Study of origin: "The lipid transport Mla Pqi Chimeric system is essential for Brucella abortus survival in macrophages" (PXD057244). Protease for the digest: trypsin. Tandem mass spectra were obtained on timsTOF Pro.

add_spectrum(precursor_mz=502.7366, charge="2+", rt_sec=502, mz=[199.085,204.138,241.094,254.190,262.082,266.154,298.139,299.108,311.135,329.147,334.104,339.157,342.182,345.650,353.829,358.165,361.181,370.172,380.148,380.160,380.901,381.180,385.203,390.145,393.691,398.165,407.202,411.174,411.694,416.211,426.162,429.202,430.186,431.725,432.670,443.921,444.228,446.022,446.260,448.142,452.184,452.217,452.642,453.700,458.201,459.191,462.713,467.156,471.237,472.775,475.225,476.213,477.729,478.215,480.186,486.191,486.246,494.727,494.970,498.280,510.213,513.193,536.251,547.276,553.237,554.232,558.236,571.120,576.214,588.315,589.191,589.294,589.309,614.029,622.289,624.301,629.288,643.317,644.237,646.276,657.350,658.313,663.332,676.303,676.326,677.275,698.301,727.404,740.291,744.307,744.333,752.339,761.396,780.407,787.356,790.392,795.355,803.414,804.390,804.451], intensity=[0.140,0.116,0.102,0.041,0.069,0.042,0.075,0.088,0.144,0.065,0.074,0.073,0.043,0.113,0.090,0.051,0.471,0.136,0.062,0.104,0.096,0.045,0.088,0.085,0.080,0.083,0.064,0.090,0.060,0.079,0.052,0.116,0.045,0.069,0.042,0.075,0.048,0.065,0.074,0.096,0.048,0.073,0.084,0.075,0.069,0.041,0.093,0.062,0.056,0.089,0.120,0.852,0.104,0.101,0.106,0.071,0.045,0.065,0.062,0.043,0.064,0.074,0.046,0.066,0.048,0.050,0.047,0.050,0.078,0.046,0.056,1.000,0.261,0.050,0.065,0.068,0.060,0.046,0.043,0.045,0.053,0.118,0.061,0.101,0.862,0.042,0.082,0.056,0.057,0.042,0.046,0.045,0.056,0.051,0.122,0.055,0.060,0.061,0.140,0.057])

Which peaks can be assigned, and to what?
361.181 = y3+; 476.213 = y4+; 589.294 = y5+; 676.326 = y6+; 804.390 = y7+; 329.147 = b3+; 458.201 = y4-H2O+; 459.191 = y4-NH3+; 658.313 = y6-H2O+; 787.356 = y7-NH3+; 393.691 = y7-H2O++; 429.202 = y8-H2O++; 311.135 = b3-H2O+; 398.165 = b4-H2O+; 358.165 = LN[Deamidated]E internal

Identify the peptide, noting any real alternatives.
EAQSLN[Deamidated]EGR
Probability: 0.99

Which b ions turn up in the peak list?
b3.

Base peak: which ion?
For m/z 589.294, the assignment is y5+: the last 5 residues (LNEGR), charge 1+.